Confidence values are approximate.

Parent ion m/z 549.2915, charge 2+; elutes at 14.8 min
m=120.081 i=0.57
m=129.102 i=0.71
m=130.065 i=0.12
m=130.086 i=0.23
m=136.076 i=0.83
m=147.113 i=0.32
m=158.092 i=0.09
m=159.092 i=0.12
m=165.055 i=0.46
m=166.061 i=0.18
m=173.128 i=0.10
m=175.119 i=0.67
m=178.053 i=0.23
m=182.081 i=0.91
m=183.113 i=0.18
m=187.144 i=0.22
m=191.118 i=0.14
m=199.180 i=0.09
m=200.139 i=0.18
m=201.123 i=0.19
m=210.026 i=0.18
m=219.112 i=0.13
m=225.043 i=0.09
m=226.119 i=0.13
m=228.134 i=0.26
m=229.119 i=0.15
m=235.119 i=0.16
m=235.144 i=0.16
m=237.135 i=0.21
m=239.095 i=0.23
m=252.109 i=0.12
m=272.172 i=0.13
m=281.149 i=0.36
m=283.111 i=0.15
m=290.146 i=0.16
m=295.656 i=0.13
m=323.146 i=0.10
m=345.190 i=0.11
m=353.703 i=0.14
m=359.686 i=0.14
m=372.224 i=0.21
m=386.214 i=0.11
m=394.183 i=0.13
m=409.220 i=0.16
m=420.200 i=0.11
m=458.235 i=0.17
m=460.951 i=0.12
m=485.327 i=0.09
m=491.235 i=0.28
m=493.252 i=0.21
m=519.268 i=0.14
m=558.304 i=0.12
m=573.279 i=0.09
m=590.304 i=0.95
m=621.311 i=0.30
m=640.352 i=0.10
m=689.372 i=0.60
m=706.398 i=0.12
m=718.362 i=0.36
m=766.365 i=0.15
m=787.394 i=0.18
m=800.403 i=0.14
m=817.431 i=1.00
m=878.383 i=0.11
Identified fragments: 182.081 -> y_1 +Y, 281.149 -> y_2 +V, 519.268 -> b_5, 590.304 -> b_6 +A, 295.656 -> b_6++, 689.372 -> b_7 +V, 345.190 -> b_7++, 817.431 -> b_8 +Q, 409.220 -> b_8++, 573.279 -> b_6-NH3, 800.403 -> b_8-NH3, 323.146 -> int(HNA), 394.183 -> int(HNAA), 420.200 -> int(PHNA), 491.235 -> int(PHNAA), 136.076 -> imm. Y
Matches:
* VPHNAAVQVY: very high
Modified residues: none
Elemental formula: C50H76N14O14
Matched intensity: 38%
Backbone bonds with an ion: 5 of 9
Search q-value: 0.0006
Protein match: Major vault protein (MVP, Q14764)
Residues: 462-471
Measured neutral mass: 1096.568 Da
Residues the ladder does not order: V1-A5

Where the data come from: The specimen is from Homo sapiens. The sample: material: oocyte (single cell); time: metaphase II; treatment: in vitro maturation. Digest: trypsin. Acquisition: HCD on Q Exactive HF.